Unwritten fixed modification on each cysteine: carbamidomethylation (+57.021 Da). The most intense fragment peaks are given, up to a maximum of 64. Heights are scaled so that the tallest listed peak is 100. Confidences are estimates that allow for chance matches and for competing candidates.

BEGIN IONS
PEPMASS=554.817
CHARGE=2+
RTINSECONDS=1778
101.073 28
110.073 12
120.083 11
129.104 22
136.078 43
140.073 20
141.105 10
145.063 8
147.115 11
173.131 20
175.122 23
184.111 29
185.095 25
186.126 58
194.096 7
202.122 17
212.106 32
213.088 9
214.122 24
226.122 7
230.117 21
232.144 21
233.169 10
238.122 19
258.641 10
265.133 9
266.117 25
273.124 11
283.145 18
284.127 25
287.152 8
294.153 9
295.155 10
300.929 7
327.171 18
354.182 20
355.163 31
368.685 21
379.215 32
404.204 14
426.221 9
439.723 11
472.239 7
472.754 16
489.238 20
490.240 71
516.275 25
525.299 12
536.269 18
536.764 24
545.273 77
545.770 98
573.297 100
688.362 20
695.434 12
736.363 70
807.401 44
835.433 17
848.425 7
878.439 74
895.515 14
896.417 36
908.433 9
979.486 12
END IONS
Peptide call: VNAEVQLHAK 90%
Modifications: none; Theoretical neutral mass: 1107.6037 Da; Bonds covered: 3 of 9; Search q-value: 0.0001; Source protein: Argininosuccinate synthase (argG, A0A1D2L779); Residues: 390-399; Taxon: Brochothrix thermosphacta; Residues whose order the peaks leave open: V1-N2, A3-E4, V5-A9
Peak assignments:
- 110.073: immonium H
- 147.115: y1
- 186.126: a2
- 214.122: b2
- 472.754: b9-H2O 2+
- 695.434: y6
- 895.515: y8

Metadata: Sample details: material: bacterial cells; medium: meat simulation medium; time: exponential growth phase. Enzymatic digestion was performed using trypsin. Mass spectrometer Q Exactive HF-X, fragmentation HCD.